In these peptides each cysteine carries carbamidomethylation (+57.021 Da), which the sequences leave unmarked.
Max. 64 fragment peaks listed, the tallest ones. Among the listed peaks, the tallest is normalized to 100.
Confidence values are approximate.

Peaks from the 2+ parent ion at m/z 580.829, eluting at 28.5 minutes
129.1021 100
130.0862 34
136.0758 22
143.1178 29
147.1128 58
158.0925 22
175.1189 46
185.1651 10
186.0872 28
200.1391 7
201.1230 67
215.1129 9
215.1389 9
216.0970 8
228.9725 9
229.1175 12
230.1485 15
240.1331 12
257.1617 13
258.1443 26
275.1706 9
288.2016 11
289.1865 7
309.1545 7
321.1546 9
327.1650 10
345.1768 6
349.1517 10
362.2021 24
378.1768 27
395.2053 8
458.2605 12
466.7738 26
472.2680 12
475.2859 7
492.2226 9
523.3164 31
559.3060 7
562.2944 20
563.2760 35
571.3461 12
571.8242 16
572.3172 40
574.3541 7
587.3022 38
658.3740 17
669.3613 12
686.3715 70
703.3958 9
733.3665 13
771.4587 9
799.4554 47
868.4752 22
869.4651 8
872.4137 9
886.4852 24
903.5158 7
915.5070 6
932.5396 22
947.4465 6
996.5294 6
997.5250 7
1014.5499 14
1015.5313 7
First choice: KETLDKGIEK
Probability: 90%
Modified residues: none
Matched intensity: 36%
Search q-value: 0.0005
Neutral mass: 1159.643 Da
Assigned peaks:
129.1021 100 y1-H2O
130.0862 34 y1-NH3
136.0758 22 ?
143.1178 29 ?
147.1128 58 y1
158.0925 22 ?
175.1189 46 ?
185.1651 10 ?
186.0872 28 ?
200.1391 7 ?
201.1230 67 ?
215.1129 9 ?
215.1389 9 ?
216.0970 8 ?
228.9725 9 ?
229.1175 12 ?
230.1485 15 a2
240.1331 12 b2-H2O
257.1617 13 ?
258.1443 26 b2
275.1706 9 ?
288.2016 11 ?
289.1865 7 ?
309.1545 7 ?
321.1546 9 ?
327.1650 10 ?
345.1768 6 ?
349.1517 10 ?
362.2021 24 ?
378.1768 27 ?
395.2053 8 ?
458.2605 12 TLDK internal
466.7738 26 ?
472.2680 12 ?
475.2859 7 ?
492.2226 9 ?
523.3164 31 ?
559.3060 7 a5
562.2944 20 ?
563.2760 35 ?
571.3461 12 ?
571.8242 16 parent-H2O 2+
572.3172 40 parent-NH3 2+
574.3541 7 y5
587.3022 38 b5
658.3740 17 ?
669.3613 12 ?
686.3715 70 ?
703.3958 9 ?
733.3665 13 ?
771.4587 9 ?
799.4554 47 ?
868.4752 22 b8-NH3
869.4651 8 ?
872.4137 9 ?
886.4852 24 y8-NH3
903.5158 7 y8
915.5070 6 ?
932.5396 22 ?
947.4465 6 ?
996.5294 6 b9-H2O
997.5250 7 b9-NH3
1014.5499 14 b9
1015.5313 7 y9-NH3

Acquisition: Recorded for this sample: organism: Metallosphaera javensis; material: whole cells; treatment: none (host monoculture). For digestion, trypsin was used. For these measurements the instrument was Orbitrap Exploris 480 and fragmentation was done by HCD.